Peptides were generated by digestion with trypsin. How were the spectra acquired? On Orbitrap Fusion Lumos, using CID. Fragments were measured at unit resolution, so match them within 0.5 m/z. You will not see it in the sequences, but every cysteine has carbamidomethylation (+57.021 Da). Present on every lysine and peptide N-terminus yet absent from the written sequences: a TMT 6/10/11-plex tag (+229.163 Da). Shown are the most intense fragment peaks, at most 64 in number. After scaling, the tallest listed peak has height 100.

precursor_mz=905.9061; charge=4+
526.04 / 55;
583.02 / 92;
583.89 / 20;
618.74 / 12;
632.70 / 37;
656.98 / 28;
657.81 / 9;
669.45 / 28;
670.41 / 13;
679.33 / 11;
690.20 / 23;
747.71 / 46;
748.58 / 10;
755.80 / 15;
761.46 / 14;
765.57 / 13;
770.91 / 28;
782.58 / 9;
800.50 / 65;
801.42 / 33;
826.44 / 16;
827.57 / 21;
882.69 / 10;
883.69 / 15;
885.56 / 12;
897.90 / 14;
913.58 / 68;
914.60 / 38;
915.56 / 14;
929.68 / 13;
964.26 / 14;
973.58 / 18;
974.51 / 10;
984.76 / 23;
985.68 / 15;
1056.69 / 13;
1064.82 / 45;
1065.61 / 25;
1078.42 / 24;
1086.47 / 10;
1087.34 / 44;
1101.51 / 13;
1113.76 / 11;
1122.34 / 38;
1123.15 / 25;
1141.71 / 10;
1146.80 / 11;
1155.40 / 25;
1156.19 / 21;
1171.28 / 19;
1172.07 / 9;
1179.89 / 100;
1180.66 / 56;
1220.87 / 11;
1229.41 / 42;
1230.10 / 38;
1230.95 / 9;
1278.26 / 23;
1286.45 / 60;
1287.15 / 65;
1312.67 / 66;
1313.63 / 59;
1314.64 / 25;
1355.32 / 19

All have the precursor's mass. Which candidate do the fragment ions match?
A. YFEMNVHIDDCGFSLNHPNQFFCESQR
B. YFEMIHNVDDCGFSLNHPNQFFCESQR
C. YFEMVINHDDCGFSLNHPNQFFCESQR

Answer: B
b and y ions with a match: 24 for A, 28 for B and 23 for C.

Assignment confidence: very strong
Labelled peaks: y19^2+ (1179.89), b7^2+ (583.02), b5 (913.58), y10 (1312.67), b4 (800.50), y21^2+ (1286.45), y10 M+1 (1313.63), b6^2+ (526.04), b10^2+ (747.71), y17^2+ (1064.82), y20^2+ (1229.41), b5 M+1 (914.60), y18^2+ (1122.34), b8^2+ (632.70), b4 M+1 (801.42), y10^2+ or y16^3+ (656.98), b3 (669.45), b17^2+ (1155.40), y16^2+ (984.76), b9^2+ (690.20), b11^2+ (827.57), y7 (973.58), y6 (826.44), b20^3+ (883.69), y8 (1101.51), b13^2+ (929.68), b3 M+1 (670.41), a5 (885.56), y5 (679.33), b16^2+ (1086.47), y7 M+1 (974.51), y14^2+ (882.69), y12^2+ or b4-H2O (782.58)